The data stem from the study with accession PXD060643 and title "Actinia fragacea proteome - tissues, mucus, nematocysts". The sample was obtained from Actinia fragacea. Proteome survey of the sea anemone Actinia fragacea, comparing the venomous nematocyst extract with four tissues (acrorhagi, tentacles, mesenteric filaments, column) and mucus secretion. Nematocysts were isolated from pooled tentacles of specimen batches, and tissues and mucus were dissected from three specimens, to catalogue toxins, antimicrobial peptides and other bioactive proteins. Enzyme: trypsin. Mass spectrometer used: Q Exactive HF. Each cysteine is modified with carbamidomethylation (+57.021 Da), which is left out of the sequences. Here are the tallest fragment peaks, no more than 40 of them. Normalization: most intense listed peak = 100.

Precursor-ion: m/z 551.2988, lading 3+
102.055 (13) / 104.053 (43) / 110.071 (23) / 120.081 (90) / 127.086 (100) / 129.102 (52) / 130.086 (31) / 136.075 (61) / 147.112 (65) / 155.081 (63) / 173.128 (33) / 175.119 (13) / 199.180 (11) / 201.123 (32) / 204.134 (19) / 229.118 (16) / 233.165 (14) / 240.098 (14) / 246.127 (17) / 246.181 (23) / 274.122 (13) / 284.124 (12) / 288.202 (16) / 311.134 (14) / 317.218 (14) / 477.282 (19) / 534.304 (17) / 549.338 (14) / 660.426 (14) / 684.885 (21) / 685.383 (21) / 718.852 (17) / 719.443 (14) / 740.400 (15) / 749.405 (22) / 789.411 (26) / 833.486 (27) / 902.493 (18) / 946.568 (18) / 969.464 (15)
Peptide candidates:
1. GPQGIDHLDGIGFVVK [90%]
Modifications: none; Precursor error: +1.0 ppm; Bond coverage: 6 of 15; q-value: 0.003; Source protein: Uncharacterized protein LOC116298089 (LOC116298089, A0A6P8I3D3); Residues: 464-479; Neutral mass: 1650.875 Da; Residues the ladder does not order: G1-P2, Q3-D9, G10-I11, G12-F13
Fragment annotation:
102.055 (13) <unassigned> / 104.053 (43) <unassigned> / 110.071 (23) <Imm-H> / 120.081 (90) <Imm-F> / 127.086 (100) <a2> / 129.102 (52) <y1-H2O> / 130.086 (31) <y1-NH3> / 136.075 (61) <unassigned> / 147.112 (65) <y1> / 155.081 (63) <b2> / 173.128 (33) <y3++> / 175.119 (13) <unassigned> / 199.180 (11) <unassigned> / 201.123 (32) <internal ID-CO> / 204.134 (19) <unassigned> / 229.118 (16) <internal ID> / 233.165 (14) <unassigned> / 240.098 (14) <unassigned> / 246.127 (17) <unassigned> / 246.181 (23) <y2> / 274.122 (13) <unassigned> / 284.124 (12) <unassigned> / 288.202 (16) <unassigned> / 311.134 (14) <unassigned> / 317.218 (14) <unassigned> / 477.282 (19) <unassigned> / 534.304 (17) <unassigned> / 549.338 (14) <y5> / 660.426 (14) <unassigned> / 684.885 (21) <unassigned> / 685.383 (21) <unassigned> / 718.852 (17) <unassigned> / 719.443 (14) <y7> / 740.400 (15) <y14-H2O++> / 749.405 (22) <y14++> / 789.411 (26) <y15-NH3++> / 833.486 (27) <unassigned> / 902.493 (18) <unassigned> / 946.568 (18) <unassigned> / 969.464 (15) <unassigned>